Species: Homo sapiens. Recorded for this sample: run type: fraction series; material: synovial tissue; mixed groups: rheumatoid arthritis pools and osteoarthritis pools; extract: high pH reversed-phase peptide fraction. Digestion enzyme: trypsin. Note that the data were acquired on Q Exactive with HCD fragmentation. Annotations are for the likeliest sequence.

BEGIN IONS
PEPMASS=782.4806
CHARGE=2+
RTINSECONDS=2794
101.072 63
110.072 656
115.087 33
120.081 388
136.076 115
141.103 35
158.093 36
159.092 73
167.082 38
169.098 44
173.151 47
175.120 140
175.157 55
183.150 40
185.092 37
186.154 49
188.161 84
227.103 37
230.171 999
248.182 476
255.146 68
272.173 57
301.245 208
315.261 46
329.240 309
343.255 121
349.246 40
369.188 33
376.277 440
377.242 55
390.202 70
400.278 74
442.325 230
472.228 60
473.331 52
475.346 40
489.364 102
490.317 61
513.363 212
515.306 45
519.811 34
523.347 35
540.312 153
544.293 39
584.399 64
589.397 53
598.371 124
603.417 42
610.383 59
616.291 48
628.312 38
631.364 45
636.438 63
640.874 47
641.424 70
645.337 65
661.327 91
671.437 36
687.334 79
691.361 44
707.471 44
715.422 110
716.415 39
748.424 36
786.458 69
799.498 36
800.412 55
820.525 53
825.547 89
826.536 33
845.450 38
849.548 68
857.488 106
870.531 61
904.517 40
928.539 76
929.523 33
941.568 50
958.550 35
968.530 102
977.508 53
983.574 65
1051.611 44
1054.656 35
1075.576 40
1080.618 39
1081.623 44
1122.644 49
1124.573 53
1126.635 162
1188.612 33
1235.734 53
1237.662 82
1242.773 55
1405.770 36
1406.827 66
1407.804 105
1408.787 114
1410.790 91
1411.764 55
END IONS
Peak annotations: 376.277 (y1), 489.364 (y2), 636.438 (y3), 707.471 (y4), 849.548 (y6), 1051.611 (y8), 1122.644 (y9), 1235.734 (y10), 329.240 (b1), 442.325 (b2), 513.363 (b3), 715.422 (b5), 786.458 (b6), 857.488 (b7), 928.539 (b8), 301.245 (a1), 120.081 (immonium F), 230.171 (whole tag)
Putative peptide: [TMT6plex]-VLASDAAAFLK[TMT6plex] (confidence 99%)
Modified residues: a TMT 6/10/11-plex tag on the N-terminus and a TMT 6/10/11-plex tag on K11
Chemical formula: C67[13C]8H124N14[15N]2O19
Calculated monoisotopic mass: 1562.9438 Da
Mass error: +1.8 ppm
Explained intensity: 38%
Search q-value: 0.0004
Precursor neutral mass: 1562.947 Da
Residues whose order the peaks leave open: S4-D5